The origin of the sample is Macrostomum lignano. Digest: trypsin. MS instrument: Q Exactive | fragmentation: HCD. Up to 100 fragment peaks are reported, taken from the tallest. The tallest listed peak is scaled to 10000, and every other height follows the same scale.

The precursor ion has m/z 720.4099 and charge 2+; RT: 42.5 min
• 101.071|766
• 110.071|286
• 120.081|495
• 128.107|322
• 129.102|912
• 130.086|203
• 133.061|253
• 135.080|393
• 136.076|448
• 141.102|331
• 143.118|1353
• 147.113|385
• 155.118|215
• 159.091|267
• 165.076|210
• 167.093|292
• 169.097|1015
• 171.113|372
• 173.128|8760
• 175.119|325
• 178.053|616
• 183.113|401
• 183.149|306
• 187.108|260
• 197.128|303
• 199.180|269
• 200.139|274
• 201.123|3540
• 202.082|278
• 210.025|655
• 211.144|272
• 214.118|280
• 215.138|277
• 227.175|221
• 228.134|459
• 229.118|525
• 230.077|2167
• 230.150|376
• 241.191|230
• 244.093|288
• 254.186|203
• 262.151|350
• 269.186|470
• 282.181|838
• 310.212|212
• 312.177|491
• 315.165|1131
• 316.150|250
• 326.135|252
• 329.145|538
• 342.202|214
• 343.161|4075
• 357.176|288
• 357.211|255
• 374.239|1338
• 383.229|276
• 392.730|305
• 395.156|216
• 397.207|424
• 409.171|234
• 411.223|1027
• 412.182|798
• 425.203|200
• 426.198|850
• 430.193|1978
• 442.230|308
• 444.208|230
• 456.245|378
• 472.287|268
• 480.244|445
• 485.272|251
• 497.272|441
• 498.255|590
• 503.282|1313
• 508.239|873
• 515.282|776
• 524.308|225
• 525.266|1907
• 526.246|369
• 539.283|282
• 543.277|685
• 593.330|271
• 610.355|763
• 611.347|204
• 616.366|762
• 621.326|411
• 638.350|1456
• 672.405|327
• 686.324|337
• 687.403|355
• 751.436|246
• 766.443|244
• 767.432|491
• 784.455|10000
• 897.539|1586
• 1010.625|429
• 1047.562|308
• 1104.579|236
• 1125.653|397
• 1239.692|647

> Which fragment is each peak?
y1 = 147.113; y3 = 374.239; y4 = 503.282; y5 = 616.366; y6 = 687.403; y7 = 784.455; y7++ = 392.730; y8 = 897.539; y9 = 1010.625; y10 = 1125.653; y11 = 1239.692; b2 = 201.123; b3 = 315.165; b4 = 430.193; b5 = 543.277; y1-H2O = 129.102; y1-NH3 = 130.086; y3-NH3 = 357.211; y4-H2O = 485.272; y7-H2O = 766.443; y7-NH3 = 767.432; y11-H2O++ = 611.347; b2-H2O = 183.113; b4-H2O = 412.182; b5-H2O = 525.266; b5-NH3 = 526.246; b6-H2O = 638.350; a2 = 173.128; a5 = 515.282; internal-PA-CO = 141.102; internal-PA = 169.097; internal-IP-CO = 183.149; internal-LI-CO = 199.180; internal-NL-CO = 200.139; internal-ND-CO = 202.082; internal-IP = 211.144; internal-VN = 214.118; internal-LI = 227.175; internal-NL = 228.134; internal-DL = 229.118; internal-ND = 230.077; internal-EN = 244.093; internal-IPA = 282.181; internal-VND = 329.145; internal-DLI = 342.202; internal-NDL = 343.161; internal-IEN = 357.176; internal-PAIE = 411.223; internal-VNDL = 442.230; internal-NDLI = 456.245

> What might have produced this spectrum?
TVNDLIPAIENLK
P(correct): 99%